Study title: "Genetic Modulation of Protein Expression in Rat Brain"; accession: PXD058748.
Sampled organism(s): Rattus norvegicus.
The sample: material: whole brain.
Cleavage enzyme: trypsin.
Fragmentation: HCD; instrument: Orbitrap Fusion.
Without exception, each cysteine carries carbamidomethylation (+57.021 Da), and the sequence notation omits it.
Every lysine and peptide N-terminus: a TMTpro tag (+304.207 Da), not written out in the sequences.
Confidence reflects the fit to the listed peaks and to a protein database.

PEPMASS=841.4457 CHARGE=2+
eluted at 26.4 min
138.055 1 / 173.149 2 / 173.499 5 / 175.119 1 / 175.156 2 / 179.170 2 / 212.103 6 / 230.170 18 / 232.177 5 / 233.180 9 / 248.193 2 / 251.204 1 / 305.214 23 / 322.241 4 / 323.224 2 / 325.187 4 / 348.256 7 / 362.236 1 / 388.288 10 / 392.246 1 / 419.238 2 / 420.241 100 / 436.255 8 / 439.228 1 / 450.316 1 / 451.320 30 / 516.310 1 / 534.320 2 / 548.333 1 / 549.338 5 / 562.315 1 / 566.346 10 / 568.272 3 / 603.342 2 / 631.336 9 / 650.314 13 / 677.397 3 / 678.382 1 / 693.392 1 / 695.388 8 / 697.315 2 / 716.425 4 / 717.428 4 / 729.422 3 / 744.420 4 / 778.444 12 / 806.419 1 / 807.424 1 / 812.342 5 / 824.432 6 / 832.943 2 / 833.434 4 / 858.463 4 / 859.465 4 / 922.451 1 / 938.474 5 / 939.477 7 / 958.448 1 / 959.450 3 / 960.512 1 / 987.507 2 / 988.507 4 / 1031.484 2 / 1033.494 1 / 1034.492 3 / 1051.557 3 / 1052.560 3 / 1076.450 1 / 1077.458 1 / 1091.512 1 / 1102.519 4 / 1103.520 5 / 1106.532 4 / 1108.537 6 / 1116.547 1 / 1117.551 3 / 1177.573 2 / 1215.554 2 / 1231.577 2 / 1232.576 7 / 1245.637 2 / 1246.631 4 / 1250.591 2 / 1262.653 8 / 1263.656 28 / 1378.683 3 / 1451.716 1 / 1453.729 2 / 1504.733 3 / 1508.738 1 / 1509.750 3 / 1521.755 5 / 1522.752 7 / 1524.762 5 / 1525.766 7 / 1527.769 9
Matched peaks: 451.32 = y1 +K | 566.35 = y2 +D | 695.39 = y3 +E | 824.43 = y4 +E | 938.47 = y5 +N | 1051.56 = y6 +L | 1262.65 = y8 +PN | 420.24 = b1 +D | 631.34 = b3 +PN | 744.42 = b4 +L | 858.46 = b5 +N | 987.51 = b6 +E | 1116.55 = b7 +E | 1231.58 = b8 +D | 548.33 = y2-H2O | 806.42 = y4-H2O | 1245.64 = y8-NH3 | 392.25 = a1 | 603.34 = a3 | 716.43 = a4 | 325.19 = int. PNL | 439.23 = int. PNLN | 568.27 = int. PNLNE | 697.32 = int. PNLNEE | 305.21 = tag ion | 859.47 = b5 isotope | 1052.56 = y6 isotope
Call: DPNLNEEDK
Match confidence: confident, 99%
Modifications: only the fixed ones; Theoretical neutral mass: 1680.8816 Da; Precursor error: -2.8 ppm; Matched intensity: 46%; Precursor neutral mass: 1680.877 Da; Order not shown by the fragments: P2-N3